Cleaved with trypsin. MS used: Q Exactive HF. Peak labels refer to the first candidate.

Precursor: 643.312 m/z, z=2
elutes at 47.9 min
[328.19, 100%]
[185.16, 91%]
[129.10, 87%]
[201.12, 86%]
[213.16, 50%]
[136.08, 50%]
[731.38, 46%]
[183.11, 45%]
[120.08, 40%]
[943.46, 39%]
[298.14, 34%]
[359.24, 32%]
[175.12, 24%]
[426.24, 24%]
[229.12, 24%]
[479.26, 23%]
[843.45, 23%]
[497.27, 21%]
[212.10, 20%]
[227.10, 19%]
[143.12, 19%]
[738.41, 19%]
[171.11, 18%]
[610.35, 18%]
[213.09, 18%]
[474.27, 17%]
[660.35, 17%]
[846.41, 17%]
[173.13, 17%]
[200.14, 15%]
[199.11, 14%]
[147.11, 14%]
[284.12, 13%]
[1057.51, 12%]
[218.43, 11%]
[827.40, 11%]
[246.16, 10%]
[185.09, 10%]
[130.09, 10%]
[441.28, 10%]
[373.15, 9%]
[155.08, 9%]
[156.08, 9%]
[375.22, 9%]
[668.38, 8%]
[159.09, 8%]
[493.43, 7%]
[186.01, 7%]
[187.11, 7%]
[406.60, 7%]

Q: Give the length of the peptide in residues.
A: Peptide length = 11 residues.

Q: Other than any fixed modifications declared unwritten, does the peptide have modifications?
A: Nope.

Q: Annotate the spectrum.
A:
y1 175.12
y2 246.16
y3 359.24
y4 474.27
y5 660.35
y6 731.38
y7 846.41
y8 943.46
y9 1057.51
b2 229.12
a2 201.12
internal PDA 284.12
imm(W) 159.09

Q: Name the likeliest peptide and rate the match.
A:
1. EVNPDAWDIAR 0.99

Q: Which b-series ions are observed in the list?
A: b2.